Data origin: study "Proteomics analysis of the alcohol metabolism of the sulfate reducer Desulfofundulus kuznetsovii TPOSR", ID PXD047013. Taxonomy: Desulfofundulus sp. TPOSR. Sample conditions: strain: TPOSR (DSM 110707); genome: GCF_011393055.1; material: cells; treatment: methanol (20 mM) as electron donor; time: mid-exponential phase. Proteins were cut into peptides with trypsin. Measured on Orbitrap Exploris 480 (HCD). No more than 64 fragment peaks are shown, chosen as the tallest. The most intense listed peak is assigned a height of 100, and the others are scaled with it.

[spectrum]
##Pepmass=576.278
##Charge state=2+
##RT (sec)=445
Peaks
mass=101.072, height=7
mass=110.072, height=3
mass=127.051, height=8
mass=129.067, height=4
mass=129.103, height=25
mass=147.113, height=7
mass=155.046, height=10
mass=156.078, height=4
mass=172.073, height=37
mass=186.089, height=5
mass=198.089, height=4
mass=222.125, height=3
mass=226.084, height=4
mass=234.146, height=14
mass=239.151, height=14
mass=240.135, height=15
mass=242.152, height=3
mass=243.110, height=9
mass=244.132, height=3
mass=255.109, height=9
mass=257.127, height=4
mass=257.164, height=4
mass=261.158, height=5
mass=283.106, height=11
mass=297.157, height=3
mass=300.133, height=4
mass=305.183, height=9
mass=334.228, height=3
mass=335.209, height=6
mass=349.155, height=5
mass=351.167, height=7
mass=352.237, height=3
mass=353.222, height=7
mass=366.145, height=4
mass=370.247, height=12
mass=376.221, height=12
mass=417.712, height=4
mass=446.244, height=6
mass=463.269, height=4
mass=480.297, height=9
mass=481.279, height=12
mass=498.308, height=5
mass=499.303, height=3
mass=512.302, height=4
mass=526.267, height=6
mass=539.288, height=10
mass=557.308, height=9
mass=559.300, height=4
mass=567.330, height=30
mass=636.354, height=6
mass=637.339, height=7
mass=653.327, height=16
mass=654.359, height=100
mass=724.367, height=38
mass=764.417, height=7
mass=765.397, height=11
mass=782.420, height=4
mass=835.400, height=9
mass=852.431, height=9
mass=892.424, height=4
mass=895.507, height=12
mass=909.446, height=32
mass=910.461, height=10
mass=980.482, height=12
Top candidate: GNAGQANYAASK (very high)
Modified residues: none; Elemental formula: C47H74N16O18; Calculated mass: 1150.5367 Da; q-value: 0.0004; Precursor neutral mass: 1150.541 Da
Peak annotations: Q immonium = 101.072, y1-H2O = 129.103, y1 = 147.113, b2-NH3 = 155.046, b2 = 172.073, b3-NH3 = 226.084, y2 = 234.146, b3 = 243.110, int AGQ = 257.127, b4-NH3 = 283.106, b4 = 300.133, y3 = 305.183, int ANY = 349.155, y4 = 376.221, y8-H2O++ = 417.712, y5 = 539.288, y6 = 653.327, y7 = 724.367, y8-NH3 = 835.400, y8 = 852.431, y9-NH3 = 892.424, y9 = 909.446, y10 = 980.482